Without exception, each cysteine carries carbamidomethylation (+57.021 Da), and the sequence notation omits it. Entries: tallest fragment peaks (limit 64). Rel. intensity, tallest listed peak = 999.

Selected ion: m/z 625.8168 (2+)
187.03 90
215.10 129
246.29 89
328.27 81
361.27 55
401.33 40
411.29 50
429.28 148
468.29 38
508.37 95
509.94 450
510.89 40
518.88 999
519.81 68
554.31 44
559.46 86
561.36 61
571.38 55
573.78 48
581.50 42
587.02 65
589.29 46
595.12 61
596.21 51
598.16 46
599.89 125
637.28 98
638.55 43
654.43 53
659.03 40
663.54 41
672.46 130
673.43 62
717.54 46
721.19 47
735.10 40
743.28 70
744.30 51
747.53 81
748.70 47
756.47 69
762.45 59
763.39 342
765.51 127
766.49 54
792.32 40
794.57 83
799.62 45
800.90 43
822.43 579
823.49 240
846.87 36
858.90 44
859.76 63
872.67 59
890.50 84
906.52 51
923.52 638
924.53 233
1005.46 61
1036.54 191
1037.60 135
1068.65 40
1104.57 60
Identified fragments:
ion	m/z
y2+ +VK	246.29
y3+ +D	361.27
y4+ +F	508.37
y5+ +E	637.28
y6+ +Q	765.51
y7+ +G	822.43
y8+ +T	923.52
y9+ +L	1036.54
y9++	518.88
b2+ +DV	215.10
b3+ +L	328.27
b4+ +T	429.28
b7+ +GQE	743.28
b8+ +F	890.50
b9+ +D	1005.46
b10+ +V	1104.57
y8-NH3+	906.52
y9-H2O++	509.94
y10-H2O++	559.46
b4-H2O+	411.29
b5-H2O+	468.29
a2+	187.03
a4+	401.33
y6+ isotope	766.49
y7+ isotope	823.49
y8+ isotope	924.53
y9+ isotope	1037.60
Ranking: {"DVLTGQEFDVK": "99%"}
Chemical formula: C55H87N13O20
Theoretical neutral mass: 1249.6190 Da
Mass error: +0.0 ppm
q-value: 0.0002
Organism: Gallus gallus
Precursor neutral mass: 1249.619 Da

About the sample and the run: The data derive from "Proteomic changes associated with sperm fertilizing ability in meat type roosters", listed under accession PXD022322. Sample origin: Gallus gallus. Sperm protein content of fertile (fertility above 70%) and subfertile (below 40%) meat-type roosters was compared by label-free GeLC-MS/MS. The aim was to find proteins linked to sperm fertilizing ability. Sample details: material: spermatozoa. Protease: trypsin. Acquisition instrument: LTQ Orbitrap Velos. Low-resolution MS/MS; allow 0.5 m/z on fragment masses.